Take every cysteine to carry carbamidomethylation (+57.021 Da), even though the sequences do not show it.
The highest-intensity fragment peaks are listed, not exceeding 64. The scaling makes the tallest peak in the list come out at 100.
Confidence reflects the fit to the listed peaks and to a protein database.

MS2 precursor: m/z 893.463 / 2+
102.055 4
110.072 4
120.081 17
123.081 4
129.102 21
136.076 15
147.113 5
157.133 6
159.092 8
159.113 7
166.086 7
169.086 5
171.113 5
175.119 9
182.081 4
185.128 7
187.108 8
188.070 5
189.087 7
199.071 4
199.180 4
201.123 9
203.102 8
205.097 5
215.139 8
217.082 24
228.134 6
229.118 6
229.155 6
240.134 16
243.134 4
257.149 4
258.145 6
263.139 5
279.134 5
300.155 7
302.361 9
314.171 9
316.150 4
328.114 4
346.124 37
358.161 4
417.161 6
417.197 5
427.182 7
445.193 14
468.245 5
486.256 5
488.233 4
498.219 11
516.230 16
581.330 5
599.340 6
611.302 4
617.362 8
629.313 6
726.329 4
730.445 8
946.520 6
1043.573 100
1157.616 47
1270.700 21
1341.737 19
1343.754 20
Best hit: SEQ(+0.98)VALNPSEISELIR (confidence 0.99)
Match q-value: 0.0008
From protein: ATP synthase subunit alpha 2 (atpA2, Q5ZR99)
Location: 2-17
Taxon: Legionella pneumophila
Peak annotations: 102.055 immonium E | 157.133 AL-CO internal | 171.113 VA internal | 175.119 y1 | 185.128 AL internal | 189.087 a2 | 199.071 b2-H2O | 201.123 IS internal | 215.139 EI-CO internal | 217.082 b2 | 228.134 LN internal | 229.118 Q(+0.98)V internal | 243.134 EI internal | 300.155 Q(+0.98)VA internal | 328.114 b3-H2O | 346.124 b3 | 358.161 EQ(+0.98)V internal | 417.197 a4 | 427.182 b4-H2O | 445.193 b4 | 488.233 a5 | 498.219 b5-H2O | 516.230 b5 | 611.302 b6-H2O | 617.362 y5 | 629.313 b6 | 726.329 b7-NH3 | 730.445 y6 | 946.520 y8 | 1043.573 y9 | 1157.616 y10 | 1270.700 y11 | 1341.737 y12

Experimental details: This one is from Legionella pneumophila. Digestion enzyme: trypsin. Recorded with HCD fragmentation (instrument: Q Exactive).